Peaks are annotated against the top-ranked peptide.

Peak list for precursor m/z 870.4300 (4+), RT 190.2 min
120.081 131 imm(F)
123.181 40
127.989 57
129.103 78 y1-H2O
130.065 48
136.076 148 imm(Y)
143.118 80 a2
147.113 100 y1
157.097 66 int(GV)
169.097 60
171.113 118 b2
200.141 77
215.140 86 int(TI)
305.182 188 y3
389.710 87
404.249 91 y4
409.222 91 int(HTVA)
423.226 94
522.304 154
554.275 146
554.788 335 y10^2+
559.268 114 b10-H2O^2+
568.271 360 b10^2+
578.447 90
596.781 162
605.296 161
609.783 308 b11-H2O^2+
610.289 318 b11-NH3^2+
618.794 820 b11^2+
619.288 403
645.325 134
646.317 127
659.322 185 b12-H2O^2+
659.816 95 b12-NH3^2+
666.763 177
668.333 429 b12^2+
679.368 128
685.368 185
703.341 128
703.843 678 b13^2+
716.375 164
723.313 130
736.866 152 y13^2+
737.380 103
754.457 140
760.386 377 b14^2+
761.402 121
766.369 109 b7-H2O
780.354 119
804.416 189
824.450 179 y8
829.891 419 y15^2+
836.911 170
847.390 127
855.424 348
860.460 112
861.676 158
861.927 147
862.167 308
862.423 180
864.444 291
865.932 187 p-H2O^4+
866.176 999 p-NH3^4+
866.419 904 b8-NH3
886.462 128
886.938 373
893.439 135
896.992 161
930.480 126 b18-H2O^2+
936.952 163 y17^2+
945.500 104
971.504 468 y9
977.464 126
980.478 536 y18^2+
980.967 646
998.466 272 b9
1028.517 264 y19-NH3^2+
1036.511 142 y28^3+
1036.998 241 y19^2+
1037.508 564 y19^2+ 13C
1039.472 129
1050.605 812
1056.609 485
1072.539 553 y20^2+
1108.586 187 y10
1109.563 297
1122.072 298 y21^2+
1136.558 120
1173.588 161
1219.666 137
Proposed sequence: GLSNHFQVN[Deamidated]HTVALSTIGESNYHFGVTYVGTK
P(correct): 0.45
Alternative assignments: GLSN[Deamidated]HFQVNHTVALSTIGESNYHFGVTYVGTK (0.30); GLSNHFQ[Deamidated]VNHTVALSTIGESNYHFGVTYVGTK (0.20)
Protein: Mitochondrial import receptor subunit TOM40 homolog (TOMM40, O96008); Residues: 108-139

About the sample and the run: The material is from Homo sapiens. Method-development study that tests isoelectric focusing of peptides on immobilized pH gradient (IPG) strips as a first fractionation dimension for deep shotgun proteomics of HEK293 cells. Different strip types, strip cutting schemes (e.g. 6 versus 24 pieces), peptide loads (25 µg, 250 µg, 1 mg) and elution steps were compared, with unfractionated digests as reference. Experimental condition: run type: fraction series; strain: HEK293; material: cells; dose: 250 µg peptide; fraction: 04. The peptides result from digestion with trypsin. Fragmented using HCD.